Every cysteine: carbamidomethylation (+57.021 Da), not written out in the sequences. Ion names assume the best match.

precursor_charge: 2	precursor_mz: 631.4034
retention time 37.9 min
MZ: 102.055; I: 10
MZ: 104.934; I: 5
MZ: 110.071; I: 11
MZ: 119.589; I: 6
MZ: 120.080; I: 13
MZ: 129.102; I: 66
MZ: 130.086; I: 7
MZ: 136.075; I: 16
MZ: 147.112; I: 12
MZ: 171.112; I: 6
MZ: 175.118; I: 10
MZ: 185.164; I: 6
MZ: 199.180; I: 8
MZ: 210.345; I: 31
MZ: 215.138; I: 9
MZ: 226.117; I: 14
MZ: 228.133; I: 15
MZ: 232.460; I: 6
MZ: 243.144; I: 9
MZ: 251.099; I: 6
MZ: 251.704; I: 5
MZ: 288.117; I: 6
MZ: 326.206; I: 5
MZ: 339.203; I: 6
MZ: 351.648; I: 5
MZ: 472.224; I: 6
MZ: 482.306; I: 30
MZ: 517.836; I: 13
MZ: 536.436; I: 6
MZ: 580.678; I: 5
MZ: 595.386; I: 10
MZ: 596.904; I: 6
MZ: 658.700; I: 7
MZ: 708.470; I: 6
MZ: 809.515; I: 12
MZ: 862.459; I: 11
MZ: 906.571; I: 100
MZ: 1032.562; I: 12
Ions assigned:
m/z 175.118: y1 +R
m/z 482.306: y4 +PPI
m/z 595.386: y5 +L
m/z 708.470: y6 +L
m/z 809.515: y7 +T
m/z 906.571: y8 +P
m/z 517.836: y9^2+ +K
m/z 228.133: b2 +LN
m/z 339.203: b3-NH3
Possible identities:
* LNKPTLLPPIR (confidence 0.99)
Mods: none; Calculated monoisotopic mass: 1260.7918 Da; Intensity explained: 39%; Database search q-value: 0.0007

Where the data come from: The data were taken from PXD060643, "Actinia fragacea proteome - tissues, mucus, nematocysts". Biological source: Actinia fragacea. The sample: extract: SDT buffer protein extract, trypsin digest. Cleaved with trypsin. MS/MS acquired on Q Exactive HF.